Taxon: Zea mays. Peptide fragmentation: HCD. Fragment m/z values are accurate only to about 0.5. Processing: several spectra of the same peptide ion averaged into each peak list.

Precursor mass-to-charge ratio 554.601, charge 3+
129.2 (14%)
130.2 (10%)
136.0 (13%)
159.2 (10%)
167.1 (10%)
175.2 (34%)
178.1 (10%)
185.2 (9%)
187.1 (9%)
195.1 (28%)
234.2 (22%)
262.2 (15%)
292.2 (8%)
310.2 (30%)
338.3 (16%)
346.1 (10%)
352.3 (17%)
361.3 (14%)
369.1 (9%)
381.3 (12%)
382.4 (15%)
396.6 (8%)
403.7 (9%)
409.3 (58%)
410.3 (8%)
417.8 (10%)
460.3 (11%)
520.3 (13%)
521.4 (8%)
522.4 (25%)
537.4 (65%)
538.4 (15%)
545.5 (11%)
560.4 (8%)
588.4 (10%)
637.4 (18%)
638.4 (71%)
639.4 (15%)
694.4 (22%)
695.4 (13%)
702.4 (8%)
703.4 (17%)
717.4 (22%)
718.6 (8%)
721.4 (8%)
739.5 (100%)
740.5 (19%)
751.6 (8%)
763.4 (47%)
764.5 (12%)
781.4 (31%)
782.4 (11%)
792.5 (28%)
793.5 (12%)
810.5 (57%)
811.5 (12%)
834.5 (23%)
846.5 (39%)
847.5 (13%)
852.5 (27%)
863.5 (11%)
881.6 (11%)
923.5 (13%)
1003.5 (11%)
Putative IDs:
* GHDVLDGSAATTQAYR, probability 0.99
Mods: none
Elemental formula: C69H108N22O26
Monoisotopic mass: 1660.7805 Da
Intensity explained: 68%
Bonds covered: 13 of 15
Order not fixed by the main ion series: G1-H2, V4-L5
Fragment assignments: 175.2 = y1+; 338.3 = y2+; 409.3 = y3+; 537.4 = y4+; 638.4 = y5+; 739.5 = y6+; 810.5 = y7+; 881.6 = y8+; 195.1 = b2+; 310.2 = b3+; 522.4 = b5+; 637.4 = b6+; 694.4 = b7+; 781.4 = b8+; 852.5 = b9+; 923.5 = b10+; 520.3 = y4-NH3+; 792.5 = y7-H2O+; 292.2 = b3-H2O+; 763.4 = b8-H2O+; 382.4 = b8-H2O++; 834.5 = b9-H2O+; 417.8 = b9-H2O++; 167.1 = a2+; 381.3 = a4+; 410.3 = y3+ iso1; 538.4 = y4+ iso1; 639.4 = y5+ iso1; 740.5 = y6+ iso1; 764.5 = b8-H2O+ iso1; 782.4 = b8+ iso1; 811.5 = y7+ iso1